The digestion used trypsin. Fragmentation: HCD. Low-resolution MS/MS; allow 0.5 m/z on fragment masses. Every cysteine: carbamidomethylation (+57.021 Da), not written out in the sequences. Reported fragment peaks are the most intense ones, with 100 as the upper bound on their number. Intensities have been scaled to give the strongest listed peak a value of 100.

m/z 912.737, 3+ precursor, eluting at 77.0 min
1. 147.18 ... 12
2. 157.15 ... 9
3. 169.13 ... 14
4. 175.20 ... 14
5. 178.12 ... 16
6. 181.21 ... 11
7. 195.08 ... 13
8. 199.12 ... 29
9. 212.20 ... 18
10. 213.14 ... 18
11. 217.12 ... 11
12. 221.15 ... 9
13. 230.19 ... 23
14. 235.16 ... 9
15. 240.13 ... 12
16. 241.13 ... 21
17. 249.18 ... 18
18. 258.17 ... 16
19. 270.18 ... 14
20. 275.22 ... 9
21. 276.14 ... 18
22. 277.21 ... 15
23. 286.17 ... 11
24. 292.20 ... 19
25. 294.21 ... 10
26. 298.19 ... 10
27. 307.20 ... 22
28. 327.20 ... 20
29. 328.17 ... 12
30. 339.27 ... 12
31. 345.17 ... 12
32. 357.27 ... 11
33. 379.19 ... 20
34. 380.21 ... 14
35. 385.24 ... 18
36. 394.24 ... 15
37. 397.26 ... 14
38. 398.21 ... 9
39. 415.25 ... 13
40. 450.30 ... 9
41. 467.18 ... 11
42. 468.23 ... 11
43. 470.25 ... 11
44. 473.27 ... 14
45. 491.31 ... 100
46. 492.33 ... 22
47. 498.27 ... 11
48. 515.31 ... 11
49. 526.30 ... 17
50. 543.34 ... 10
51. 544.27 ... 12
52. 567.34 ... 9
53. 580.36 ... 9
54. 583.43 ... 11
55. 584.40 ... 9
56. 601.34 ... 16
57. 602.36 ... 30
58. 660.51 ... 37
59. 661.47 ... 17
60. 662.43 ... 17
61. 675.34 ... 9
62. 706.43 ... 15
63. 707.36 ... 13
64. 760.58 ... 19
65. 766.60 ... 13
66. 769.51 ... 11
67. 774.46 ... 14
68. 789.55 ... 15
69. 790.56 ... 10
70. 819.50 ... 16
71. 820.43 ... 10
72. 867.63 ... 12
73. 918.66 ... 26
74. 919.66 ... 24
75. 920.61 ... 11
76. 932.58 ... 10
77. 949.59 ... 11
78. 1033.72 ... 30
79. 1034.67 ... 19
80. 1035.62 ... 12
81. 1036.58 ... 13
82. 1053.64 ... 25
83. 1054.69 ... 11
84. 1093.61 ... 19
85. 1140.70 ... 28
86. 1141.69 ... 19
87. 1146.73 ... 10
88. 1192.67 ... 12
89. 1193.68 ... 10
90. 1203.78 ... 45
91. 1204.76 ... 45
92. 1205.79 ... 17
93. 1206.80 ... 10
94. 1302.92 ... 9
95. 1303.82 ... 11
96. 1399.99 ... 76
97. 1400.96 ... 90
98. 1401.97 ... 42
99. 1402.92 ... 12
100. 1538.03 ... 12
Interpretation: VEGDNCVFDGVIYQSGETFQPSCK (firm)
Mods: only the fixed ones; Share of listed intensity explained: 23%; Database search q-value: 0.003
Ion assignments:
mz,ion
147.18,y1
286.17,b3
307.20,y2
394.24,y3
491.31,y4
492.33,y4 M+1
515.31,b5
602.36,y5-NH3
675.34,b6
766.60,y6
774.46,b7
867.63,y7
1036.58,b9
1053.64,y9
1054.69,y9 M+1
1093.61,b10
1140.70,y10
1141.69,y10 M+1
1192.67,b11
1193.68,b11 M+1